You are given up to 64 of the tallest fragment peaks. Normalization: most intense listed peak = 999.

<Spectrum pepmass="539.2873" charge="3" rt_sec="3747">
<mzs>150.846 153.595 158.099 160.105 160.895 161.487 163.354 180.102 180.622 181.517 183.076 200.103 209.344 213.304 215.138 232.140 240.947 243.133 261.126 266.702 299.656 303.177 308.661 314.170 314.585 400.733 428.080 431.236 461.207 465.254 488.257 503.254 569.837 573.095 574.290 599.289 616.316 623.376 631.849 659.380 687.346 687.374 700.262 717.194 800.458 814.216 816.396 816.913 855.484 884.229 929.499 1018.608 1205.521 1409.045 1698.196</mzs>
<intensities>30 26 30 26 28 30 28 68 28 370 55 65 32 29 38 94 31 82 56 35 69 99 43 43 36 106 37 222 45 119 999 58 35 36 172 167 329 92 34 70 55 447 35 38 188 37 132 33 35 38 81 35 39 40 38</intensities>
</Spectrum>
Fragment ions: 232.140 (y2); 303.177 (y3); 431.236 (y5); 488.257 (y6); 616.316 (y7); 308.661 (y7++); 687.346 (y8); 816.396 (y9); 261.126 (b2); 503.254 (b4); 574.290 (b5); 687.374 (b6); 800.458 (b7); 929.499 (b8); 599.289 (y7-NH3); 623.376 (b6-CH4SO); 659.380 (a6); 200.103 (AQ internal); 215.138 (EL-CO internal); 243.133 (EL internal); 314.170 (ELA internal); 461.207 (M(ox)ELA internal)
Interpretation: LM(ox)ELALLEAQGGAAGR
Assignment confidence: 99%
PTMs: oxidation on M2
Intensity explained: 68%
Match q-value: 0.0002
Taxon: Chlamydomonas reinhardtii
Residues the ladder does not order: L1-M2, E3-L4, G12-A13, G15-R16

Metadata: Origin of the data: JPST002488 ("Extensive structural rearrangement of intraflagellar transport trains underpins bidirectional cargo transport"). Origin (species): Chlamydomonas reinhardtii. The sample: strain: CC-4422 (dhc1b-3, mt+); genotype: dhc1b-3 temperature-sensitive dynein-2 heavy chain mutant; material: cilia; treatment: 34 °C for 10 hours, in situ DSSO cross-linking; medium: Tris-acetate-phosphate (TAP); extract: DSSO cross-linked peptides, size exclusion chromatography fraction; fraction: SEC C4. The sample was digested using trypsin. The instrument in this experiment was Orbitrap Eclipse.